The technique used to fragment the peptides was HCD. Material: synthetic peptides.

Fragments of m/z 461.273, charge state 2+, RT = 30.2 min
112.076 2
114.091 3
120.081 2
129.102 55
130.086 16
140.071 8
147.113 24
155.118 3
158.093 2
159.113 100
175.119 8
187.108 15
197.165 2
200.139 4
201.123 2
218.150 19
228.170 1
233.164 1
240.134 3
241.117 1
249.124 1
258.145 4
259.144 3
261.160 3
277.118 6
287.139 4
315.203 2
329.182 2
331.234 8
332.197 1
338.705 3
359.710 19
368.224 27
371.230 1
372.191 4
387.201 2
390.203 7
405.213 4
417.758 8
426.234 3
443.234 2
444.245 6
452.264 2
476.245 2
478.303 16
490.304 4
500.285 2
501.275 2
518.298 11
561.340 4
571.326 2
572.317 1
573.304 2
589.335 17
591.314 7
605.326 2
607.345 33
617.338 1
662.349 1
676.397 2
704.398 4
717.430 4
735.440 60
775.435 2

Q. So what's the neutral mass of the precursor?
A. In daltons, 920.531, from (m/z − 1.00728) × 2.

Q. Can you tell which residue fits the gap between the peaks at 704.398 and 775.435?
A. Measured gap 71.037 versus residue mass 71.037: a match to alanine (A).

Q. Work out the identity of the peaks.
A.
y1 +K	147.113
y2 +A	218.150
y3 +L	331.234
y4 +F	478.303
y5 +E	607.345
y6 +K	735.440
y6^2	368.224
y7^2 +V	417.758
b2 +SV	187.108
b3 +K	315.203
b4 +E	444.245
b5 +F	591.314
b6 +L	704.398
b7 +A	775.435
y1-H2O	129.102
y1-NH3	130.086
y2-H2O	200.139
y2-NH3	201.123
y5-H2O	589.335
y6-H2O	717.430
y6-NH3^2	359.710
b4-H2O	426.234
b5-H2O	573.304
a2	159.113
precursor-H2O^2	452.264
internal VK	228.170
internal FL-CO	233.164
internal KE-H2O	240.134
internal EF-CO	249.124
internal KE	258.145
internal FL	261.160
internal EF	277.118
internal FLA	332.197
internal EFL-H2O	372.191
internal KEF-H2O	387.201
internal EFL	390.203
internal KEF	405.213
internal KEFL	518.298
immonium F	120.081

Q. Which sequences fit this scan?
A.
* SVKEFLAK (almost certain, 99%)

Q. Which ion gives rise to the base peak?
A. That's a2 at m/z 159.113, in other words the first 2 residues (SV), charge 1+, minus CO.

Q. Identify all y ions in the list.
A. y1, y2, y3, y4, y5, y6 and y7.

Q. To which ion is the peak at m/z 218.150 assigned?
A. At m/z 218.150: y2, corresponding to the last 2 residues (AK), charge 1+.

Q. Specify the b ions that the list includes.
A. b2, b3, b4, b5, b6 and b7.